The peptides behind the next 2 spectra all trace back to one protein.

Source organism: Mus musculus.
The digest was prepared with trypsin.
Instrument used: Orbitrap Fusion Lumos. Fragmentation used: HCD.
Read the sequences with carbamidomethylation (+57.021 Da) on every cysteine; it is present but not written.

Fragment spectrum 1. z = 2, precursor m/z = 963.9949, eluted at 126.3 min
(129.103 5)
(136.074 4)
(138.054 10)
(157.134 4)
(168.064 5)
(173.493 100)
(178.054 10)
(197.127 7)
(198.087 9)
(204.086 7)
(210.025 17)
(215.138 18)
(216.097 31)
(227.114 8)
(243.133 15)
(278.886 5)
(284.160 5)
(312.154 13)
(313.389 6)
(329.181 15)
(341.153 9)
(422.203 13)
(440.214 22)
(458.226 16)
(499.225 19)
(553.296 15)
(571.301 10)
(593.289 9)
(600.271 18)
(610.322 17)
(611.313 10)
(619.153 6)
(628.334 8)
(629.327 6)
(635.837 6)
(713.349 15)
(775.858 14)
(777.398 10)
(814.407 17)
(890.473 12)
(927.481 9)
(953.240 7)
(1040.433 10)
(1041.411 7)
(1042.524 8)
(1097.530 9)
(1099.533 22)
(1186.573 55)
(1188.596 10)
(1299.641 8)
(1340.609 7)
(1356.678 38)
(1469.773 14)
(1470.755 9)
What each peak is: 227.114 y2; 341.153 y3; 499.225 y5; 600.271 y6; 713.349 y7; 814.407 y8; 927.481 y9; 1042.524 y10; 1099.533 y11; 1186.573 y12; 1299.641 y13; 1356.678 y14; 1469.773 y15; 243.133 b2; 458.226 b4; 571.301 b5; 628.334 b6; 890.473 y18-H2O^2+; 312.154 b3-H2O; 440.214 b4-H2O; 553.296 b5-H2O; 610.322 b6-H2O; 611.313 b6-NH3; 215.138 a2; 198.087 int. SQ-H2O; 216.097 int. SQ; 329.181 int. ISQ
Top candidate: EISQLGISGDITLTSANHA 0.99

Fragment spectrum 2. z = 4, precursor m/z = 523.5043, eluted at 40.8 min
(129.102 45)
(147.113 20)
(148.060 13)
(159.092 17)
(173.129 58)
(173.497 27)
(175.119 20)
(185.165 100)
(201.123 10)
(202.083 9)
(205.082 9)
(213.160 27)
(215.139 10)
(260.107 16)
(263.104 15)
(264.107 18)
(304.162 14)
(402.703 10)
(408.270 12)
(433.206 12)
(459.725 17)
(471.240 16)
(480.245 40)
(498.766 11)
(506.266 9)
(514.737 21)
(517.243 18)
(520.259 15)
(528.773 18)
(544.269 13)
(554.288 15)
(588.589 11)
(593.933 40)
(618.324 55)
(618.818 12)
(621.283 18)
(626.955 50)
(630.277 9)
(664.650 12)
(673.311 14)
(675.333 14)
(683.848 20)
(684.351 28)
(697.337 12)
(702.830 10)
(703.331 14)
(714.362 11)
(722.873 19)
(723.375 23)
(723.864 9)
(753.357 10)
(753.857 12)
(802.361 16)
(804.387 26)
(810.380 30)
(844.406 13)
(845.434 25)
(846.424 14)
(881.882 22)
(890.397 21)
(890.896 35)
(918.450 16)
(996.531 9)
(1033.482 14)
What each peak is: 175.119 y1; 304.162 y2; 433.206 y3; 618.324 y5; 402.703 y6^2+; 918.450 y7; 459.725 y7^2+; 1033.482 y8; 517.243 y8^2+; 702.830 y11^2+; 753.357 y12^2+; 810.380 y13^2+; 890.397 y14^2+; 593.933 y14^3+; 626.955 y15^3+; 664.650 y16^3+; 213.160 b2; 544.269 y4-NH3; 630.277 y10-NH3^2+; 881.882 y14-NH3^2+; 185.165 a2; 260.107 int. VC; 159.092 immonium W; 703.331 y11^2+ isotope; 753.857 y12^2+ isotope; 890.896 y14^2+ isotope
Top candidate: VIVCNTKQDN[Deamidated]NWGKEER 0.98

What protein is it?
Galectin-3 (Lgals3, P16110).

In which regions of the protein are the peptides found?
VIVCNTKQDNNWGKEER (184-200), EISQLGISGDITLTSANHA (244-262).

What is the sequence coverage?
14% of the sequence (36 out of 264 residues).